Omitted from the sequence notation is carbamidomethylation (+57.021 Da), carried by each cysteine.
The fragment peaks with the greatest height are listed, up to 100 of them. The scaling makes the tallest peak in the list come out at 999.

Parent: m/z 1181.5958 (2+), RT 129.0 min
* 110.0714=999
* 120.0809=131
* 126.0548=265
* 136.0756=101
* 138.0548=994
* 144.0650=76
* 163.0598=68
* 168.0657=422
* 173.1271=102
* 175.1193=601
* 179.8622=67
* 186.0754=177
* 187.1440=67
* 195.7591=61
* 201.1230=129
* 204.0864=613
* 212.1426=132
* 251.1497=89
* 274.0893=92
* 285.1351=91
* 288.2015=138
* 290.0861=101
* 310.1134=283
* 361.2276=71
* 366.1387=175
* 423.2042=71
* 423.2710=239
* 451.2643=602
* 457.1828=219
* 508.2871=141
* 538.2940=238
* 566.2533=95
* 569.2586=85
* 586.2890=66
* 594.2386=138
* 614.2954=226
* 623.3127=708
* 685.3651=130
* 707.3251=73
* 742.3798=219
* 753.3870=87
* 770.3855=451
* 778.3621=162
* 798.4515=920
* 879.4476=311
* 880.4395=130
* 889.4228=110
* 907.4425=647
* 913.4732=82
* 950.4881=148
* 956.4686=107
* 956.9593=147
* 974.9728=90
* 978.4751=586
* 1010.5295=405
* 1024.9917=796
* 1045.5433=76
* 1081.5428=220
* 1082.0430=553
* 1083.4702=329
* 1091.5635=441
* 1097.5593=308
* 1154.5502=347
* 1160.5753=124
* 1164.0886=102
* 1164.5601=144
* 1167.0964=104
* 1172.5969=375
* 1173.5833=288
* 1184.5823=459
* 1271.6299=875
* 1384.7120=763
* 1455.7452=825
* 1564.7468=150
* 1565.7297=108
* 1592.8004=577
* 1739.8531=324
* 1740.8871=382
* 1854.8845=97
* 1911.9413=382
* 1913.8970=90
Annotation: {"y1": 175.1193, "y2": 288.2015, "y4": 538.2940, "y5": 685.3651, "y6": 798.4515, "y7": 913.4732, "y8": 1010.5295, "y9": 1097.5593, "y10": 1184.5823, "y11": 1271.6299, "y12": 1384.7120, "y13": 1455.7452, "y14": 1592.8004, "y15": 1739.8531, "y16": 1854.8845, "y18(2+)": 1024.9917, "y19(2+)": 1081.5428, "b2": 201.1230, "b4": 451.2643, "b5": 508.2871, "b6": 623.3127, "b7": 770.3855, "b8": 907.4425, "b9": 978.4751, "b10": 1091.5635, "b15": 1564.7468, "b18": 1911.9413, "b18(2+)": 956.4686, "b8-18": 889.4228, "b11-18": 1160.5753, "a2": 173.1271, "a4": 423.2710, "a8": 879.4476, "a9": 950.4881, "p-18(2+)": 1172.5969, "internal LH": 251.1497, "internal FH": 285.1351, "internal HGD": 310.1134, "internal HGDF": 457.1828, "imm(H)": 110.0714, "imm(F)": 120.0809, "imm(Y)": 136.0756, "y19(2+) 13C": 1082.0430}
What it could be:
  SLLHGDFHALSSSPDLFSYIR (high, 99%)
Modified residues: none; Chemical formula: C108H160N28O32; Precursor mass error: +0.7 ppm; Bonds covered: 19 of 20; Protein's organism: Mus musculus

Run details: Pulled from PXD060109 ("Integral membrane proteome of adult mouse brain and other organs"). Organism: Mus musculus. The sample: genotype: wild type; material: spleen; extract: integral membrane fraction (carbonate-extracted); time: adult. Proteins were digested with trypsin.